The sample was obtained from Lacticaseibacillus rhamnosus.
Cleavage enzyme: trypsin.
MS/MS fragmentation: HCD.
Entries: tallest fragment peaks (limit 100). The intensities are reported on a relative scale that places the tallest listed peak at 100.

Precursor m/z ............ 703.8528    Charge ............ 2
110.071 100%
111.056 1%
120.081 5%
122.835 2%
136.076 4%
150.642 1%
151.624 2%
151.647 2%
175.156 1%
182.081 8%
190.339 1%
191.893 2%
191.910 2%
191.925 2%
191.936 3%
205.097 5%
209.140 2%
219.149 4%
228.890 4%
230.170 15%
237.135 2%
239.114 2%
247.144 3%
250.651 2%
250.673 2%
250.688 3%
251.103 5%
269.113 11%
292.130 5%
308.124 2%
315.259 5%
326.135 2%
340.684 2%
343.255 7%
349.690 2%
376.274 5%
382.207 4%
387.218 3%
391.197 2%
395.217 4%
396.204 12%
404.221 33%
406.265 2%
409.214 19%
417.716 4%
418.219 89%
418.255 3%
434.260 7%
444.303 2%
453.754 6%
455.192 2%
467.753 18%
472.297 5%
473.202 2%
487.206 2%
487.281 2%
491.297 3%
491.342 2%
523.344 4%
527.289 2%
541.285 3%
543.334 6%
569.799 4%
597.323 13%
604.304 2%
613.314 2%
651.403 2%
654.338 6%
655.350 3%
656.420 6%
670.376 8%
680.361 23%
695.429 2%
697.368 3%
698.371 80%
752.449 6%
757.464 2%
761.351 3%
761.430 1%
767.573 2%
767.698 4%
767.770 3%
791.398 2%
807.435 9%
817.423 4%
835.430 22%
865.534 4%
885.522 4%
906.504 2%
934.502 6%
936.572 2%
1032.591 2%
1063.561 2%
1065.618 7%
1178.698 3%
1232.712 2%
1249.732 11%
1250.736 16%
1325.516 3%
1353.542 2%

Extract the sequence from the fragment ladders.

Precursor: m/z 703.8528; charge: 2+; neutral mass: 1405.691 Da.

y ladder from the C-terminus, baseline water + proton = 19.018:
y1 182.081: +163.063 = Y
y2 269.113: +87.032 = S
y3 326.135: +57.022 = G
y4 473.202: +147.067 = F
Remainder from the last y ion to MH+: 933.50 = a gap, left open

For the b series, read from the N-terminus and start from a proton (1.007):
b2 434.260: +433.253 = possibly F + G, after taking off the terminal +229.16
b3 597.323: +163.063 = Y
b4 698.371: +101.048 = T
b5 835.430: +137.059 = H
b6 934.502: +99.072 = V

What the steps support is [gap 433.253]YTHVFGSY; they leave the rest open.

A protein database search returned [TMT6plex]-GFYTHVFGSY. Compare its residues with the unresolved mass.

[TMT6plex]-GF weighs 433.253, for the gap of 433.253.
Peptide mass: 1405.687 Da (calculated).

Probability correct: 99%
Marked peaks: H immonium at 110.071 | F immonium at 120.081 | Y immonium at 136.076 | y1 at 182.081 | internal-FG at 205.097 | internal-HV-CO at 209.140 | internal-VF-CO at 219.149 | whole tag at 230.170 | internal-HV at 237.135 | internal-TH at 239.114 | internal-VF at 247.144 | y2-H2O at 251.103 | y2 at 269.113 | internal-FGS at 292.130 | y3-H2O at 308.124 | y3 at 326.135 | internal-VFGS at 391.197 | a2 at 406.265 | b5-H2O^2 at 409.214 | b5^2 at 418.219 | b2 at 434.260 | y4-H2O at 455.192 | b6^2 at 467.753 | y4 at 473.202 | b7^2 at 541.285 | b8^2 at 569.799 | b3 at 597.323 | b9-H2O^2 at 604.304 | b9^2 at 613.314 | a4 at 670.376 | b4-H2O at 680.361 | b4 at 698.371 | a5 at 807.435 | b5-H2O at 817.423 | b5 at 835.430 | a6 at 906.504 | b6 at 934.502 | b7-H2O at 1063.561
Apparently also in the isolation window: [TMT6plex]-IEAITQFK[TMT6plex]/2 at m/z 704.44, with y1 at 376.274 | b2 at 472.297 | y2 at 523.344 | b3 at 543.334 | y3 at 651.403 | b4 at 656.420 | y4 at 752.449 | b5 at 757.464 | y5 at 865.534 | b6 at 885.522 | y6 at 936.572 | b7 at 1032.591 | y7 at 1065.618